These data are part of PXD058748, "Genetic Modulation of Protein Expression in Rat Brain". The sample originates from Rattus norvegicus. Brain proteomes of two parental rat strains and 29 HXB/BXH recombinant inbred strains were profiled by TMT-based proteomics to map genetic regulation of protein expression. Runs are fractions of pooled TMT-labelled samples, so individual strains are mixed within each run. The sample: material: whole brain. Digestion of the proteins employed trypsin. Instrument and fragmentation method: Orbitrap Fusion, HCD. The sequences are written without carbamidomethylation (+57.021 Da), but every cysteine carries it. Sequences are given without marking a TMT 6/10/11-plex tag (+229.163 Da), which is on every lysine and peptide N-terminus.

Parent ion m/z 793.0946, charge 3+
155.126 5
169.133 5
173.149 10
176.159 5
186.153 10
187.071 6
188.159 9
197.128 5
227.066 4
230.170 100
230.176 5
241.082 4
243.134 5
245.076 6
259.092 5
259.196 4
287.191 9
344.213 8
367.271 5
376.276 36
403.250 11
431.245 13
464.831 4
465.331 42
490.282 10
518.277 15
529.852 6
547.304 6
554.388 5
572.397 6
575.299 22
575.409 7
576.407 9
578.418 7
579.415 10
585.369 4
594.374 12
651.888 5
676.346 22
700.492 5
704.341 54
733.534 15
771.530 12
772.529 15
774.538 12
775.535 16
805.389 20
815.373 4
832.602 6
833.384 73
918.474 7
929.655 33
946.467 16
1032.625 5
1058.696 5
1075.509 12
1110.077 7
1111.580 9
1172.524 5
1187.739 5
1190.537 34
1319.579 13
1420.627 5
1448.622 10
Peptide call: GGSSGEELEDEEPVKK
Estimated confidence: almost certain
Molecular formula: C93[13C]12H172N21[15N]3O37; Precursor mass error: -0.4 ppm; Cleavages seen: 15 of 15; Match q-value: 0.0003; Observed mass: 2376.262 Da
Fragment ions: {"230.170": "intact tag", "833.384": "b7", "704.341": "b6", "465.331": "y4(2+)", "376.276": "y1", "1190.537": "b10", "929.655": "y4", "575.299": "b5", "676.346": "a6", "805.389": "a7", "946.467": "b8", "733.534": "y2", "518.277": "b4", "431.245": "b3", "1319.579": "b11", "1075.509": "b9", "594.374": "y6(2+)", "403.250": "a3", "1448.622": "b12", "490.282": "a4", "287.191": "b1", "344.213": "b2", "918.474": "a8", "529.852": "y5(2+)", "245.076": "int(ED)", "547.304": "a5", "832.602": "y3", "187.071": "int(GE)", "1172.524": "b10-H2O", "197.128": "int(PV)", "169.133": "int(PV-CO)", "554.388": "int(PVK)", "367.271": "y2(2+)", "1420.627": "a12", "259.092": "int(EE)", "1187.739": "y6", "243.134": "int(EL)", "1058.696": "y5", "651.888": "y7(2+)", "585.369": "y6-H2O(2+)", "227.066": "int(ED-H2O)", "259.196": "a1", "815.373": "b7-H2O", "241.082": "int(EE-H2O)"}